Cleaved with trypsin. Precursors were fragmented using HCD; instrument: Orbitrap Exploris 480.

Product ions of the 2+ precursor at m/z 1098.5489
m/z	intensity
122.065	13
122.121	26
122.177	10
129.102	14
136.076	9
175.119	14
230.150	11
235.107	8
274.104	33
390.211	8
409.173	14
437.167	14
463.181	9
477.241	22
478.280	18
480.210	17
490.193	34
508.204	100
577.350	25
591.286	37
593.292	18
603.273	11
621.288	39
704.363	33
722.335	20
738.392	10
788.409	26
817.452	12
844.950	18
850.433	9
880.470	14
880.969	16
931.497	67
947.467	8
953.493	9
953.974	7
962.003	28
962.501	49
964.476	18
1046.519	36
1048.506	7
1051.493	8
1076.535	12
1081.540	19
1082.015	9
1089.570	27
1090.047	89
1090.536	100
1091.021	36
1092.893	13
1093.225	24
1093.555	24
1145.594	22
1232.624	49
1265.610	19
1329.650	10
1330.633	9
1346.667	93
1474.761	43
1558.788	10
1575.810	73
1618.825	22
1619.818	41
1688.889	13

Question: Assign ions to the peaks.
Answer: 175.119 y1 +R, 390.211 y3 +TN, 477.241 y4 +S, 591.286 y5 +N, 704.363 y6 +L, 817.452 y7 +L, 931.497 y8 +N, 1046.519 y9 +D, 1145.594 y10 +V, 1232.624 y11 +S, 1346.667 y12 +N, 1474.761 y13 +K, 1575.810 y14 +T, 788.409 y14²⁺, 1688.889 y15 +I, 844.950 y15²⁺, 880.470 y16²⁺ +A, 962.003 y17²⁺ +Y, 274.104 b3 +TGD, 437.167 b4 +Y, 508.204 b5 +A, 621.288 b6 +I, 722.335 b7 +T, 850.433 b8 +K, 964.476 b9 +N, 1265.610 b12 +SVD, 1329.650 y12-NH3, 1558.788 y14-NH3, 953.493 y17-NH3²⁺, 490.193 b5-H2O, 603.273 b6-H2O, 409.173 a4, 480.210 a5, 593.292 a6, 1090.047 precursor-NH3²⁺, 230.150 int TK, 235.107 int YA, 136.076 Y immonium, 880.969 y16²⁺ 13C, 962.501 y17²⁺ 13C

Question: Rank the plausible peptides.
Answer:
1. TGDYAITKNSVDNLLNSTNR (almost certain, 99%)

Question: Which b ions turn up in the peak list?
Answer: b3, b4, b5, b6, b7, b8, b9 and b12.